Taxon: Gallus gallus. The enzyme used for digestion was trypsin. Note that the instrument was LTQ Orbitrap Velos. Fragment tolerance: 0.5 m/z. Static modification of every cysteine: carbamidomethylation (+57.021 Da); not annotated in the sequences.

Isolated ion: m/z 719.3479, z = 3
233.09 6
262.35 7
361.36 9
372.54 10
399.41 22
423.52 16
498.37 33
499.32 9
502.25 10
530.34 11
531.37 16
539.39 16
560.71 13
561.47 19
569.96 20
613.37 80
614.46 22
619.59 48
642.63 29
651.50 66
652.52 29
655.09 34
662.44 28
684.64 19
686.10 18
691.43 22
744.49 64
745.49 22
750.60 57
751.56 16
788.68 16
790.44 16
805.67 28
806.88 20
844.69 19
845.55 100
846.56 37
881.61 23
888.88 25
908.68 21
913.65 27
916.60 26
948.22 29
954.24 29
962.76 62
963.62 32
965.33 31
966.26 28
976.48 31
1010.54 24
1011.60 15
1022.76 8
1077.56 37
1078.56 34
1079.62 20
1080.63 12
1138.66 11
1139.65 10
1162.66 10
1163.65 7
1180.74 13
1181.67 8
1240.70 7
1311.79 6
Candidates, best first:
1. TMNSLKQLYTMTMDVHSR, 99%
PTMs: none | Chemical formula: C90H150N26O29S3 | Error: -0.3 ppm | Share of listed intensity explained: 44% | Backbone bonds with an ion: 11 of 17 | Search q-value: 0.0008 | Organism: Gallus gallus | Observed mass: 2155.022 Da | Order not shown by the fragments: T1-M2, N3-L5, K6-L8, S17-R18
Matched peaks: 845.55 y7, 613.37 y5, 744.49 y6, 962.76 y16^2+, 1077.56 y9, 846.56 y7 isotope, 498.37 y4, 976.48 y8, 948.22 b16^2+, 805.67 y13^2+, 916.60 b8, 745.49 y6 isotope, 399.41 y3, 614.46 y5 isotope, 423.52 y7^2+, 539.39 y9^2+, 1180.74 b10, 530.34 b5-17 or y9-18^2+, 1162.66 b10-18, 499.32 y4 isotope, 1181.67 b10 isotope, 262.35 y2, 1240.70 y10, 1311.79 b11, 233.09 b2